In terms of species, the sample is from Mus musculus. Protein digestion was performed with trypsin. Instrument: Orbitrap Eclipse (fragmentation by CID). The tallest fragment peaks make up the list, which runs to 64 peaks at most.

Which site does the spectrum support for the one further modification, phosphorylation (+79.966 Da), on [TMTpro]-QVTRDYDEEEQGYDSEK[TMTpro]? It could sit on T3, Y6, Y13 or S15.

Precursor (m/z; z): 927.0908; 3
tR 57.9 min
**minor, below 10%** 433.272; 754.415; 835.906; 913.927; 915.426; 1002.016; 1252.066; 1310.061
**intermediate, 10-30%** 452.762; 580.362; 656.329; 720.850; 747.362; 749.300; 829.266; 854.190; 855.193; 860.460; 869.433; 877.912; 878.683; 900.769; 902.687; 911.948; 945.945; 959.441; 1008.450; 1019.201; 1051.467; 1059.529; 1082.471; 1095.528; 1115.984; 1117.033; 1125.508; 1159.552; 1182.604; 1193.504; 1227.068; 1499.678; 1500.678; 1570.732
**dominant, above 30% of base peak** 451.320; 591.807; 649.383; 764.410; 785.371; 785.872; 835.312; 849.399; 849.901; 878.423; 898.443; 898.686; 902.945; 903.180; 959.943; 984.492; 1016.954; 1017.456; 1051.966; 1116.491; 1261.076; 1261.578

Answer: S15 ([TMTpro]-QVTRDYDEEEQGYDS[Phospho]EK[TMTpro]). y3 at 747.362, b13^2+ at 959.441 and b14^2+ at 1016.954: consistent with S15, not with Y13. The signal assigned to b7^2+ at 591.807, b10^2+ at 785.371 and b14^2+ at 1016.954 is compatible with S15 and not with Y6. b7^2+ at 591.807, b10^2+ at 785.371 and b14^2+ at 1016.954: consistent with S15, not with T3.

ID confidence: 0.99
Peak annotations: b7^2+ (591.807) | b11^2+ M+1 (849.901) | y4-H3PO4 (764.410) | y1 (451.320) | b14^2+ (1016.954) | b10^2+ M+1 (785.872) | y3-H3PO4 (649.383) | b10^2+ (785.371) | b11^2+ (849.399) | y6-H3PO4 (984.492) | b13^2+ M+1 (959.943) | b15-H3PO4^2+ M+1 (1051.966) | b5^2+ (452.762) | b9^2+ (720.850) | y3 (747.362) | y10-H3PO4 M+1 (1500.678) | b12^2+ (877.912) | y10-H3PO4 (1499.678) | b13^2+ (959.441) | b8^2+ (656.329) | y2 (580.362) | b15-H3PO4^2+ (1051.467) | b14-NH3^2+ (1008.450) | y6 (1082.471) | b7 (1182.604) | b16-H3PO4^2+ (1115.984) | y7-NH3 (1193.504) | b1 (433.272)